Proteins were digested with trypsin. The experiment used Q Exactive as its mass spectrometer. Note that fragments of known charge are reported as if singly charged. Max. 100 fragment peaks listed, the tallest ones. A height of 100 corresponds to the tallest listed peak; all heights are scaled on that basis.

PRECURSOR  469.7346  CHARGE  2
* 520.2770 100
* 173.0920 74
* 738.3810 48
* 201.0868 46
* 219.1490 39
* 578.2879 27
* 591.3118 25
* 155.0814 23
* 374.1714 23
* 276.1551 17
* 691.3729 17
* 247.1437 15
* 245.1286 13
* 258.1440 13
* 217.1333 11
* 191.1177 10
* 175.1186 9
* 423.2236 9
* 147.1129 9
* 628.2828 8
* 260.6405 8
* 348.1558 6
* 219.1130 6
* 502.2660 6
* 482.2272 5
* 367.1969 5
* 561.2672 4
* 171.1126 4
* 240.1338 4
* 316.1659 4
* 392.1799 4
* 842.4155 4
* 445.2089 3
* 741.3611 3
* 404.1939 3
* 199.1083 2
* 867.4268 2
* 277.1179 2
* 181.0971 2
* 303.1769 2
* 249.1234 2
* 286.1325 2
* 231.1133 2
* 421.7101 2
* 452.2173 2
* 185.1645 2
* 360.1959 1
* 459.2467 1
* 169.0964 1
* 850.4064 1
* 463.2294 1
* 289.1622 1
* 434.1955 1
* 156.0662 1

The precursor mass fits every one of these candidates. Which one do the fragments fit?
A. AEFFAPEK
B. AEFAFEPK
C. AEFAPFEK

The answer is C. Matches among the b and y ions: 7 for A, 8 for B and 10 for C.

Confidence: 99%
Assignments:
mz,ion
147.1129,y1
169.0964,int(AP)
173.0920,a2
191.1177,int(FA-CO)
201.0868,b2
217.1333,int(PF-CO)
219.1130,int(FA)
245.1286,int(PF)
249.1234,int(EF-CO)
258.1440,y2-H2O
260.6405,y4 2+
276.1551,y2
277.1179,int(EF)
316.1659,int(FAP)
348.1558,b3
374.1714,int(PFE)
423.2236,y3
445.2089,int(EFAP)
502.2660,y4-H2O
520.2770,y4
591.3118,y5
738.3810,y6
867.4268,y7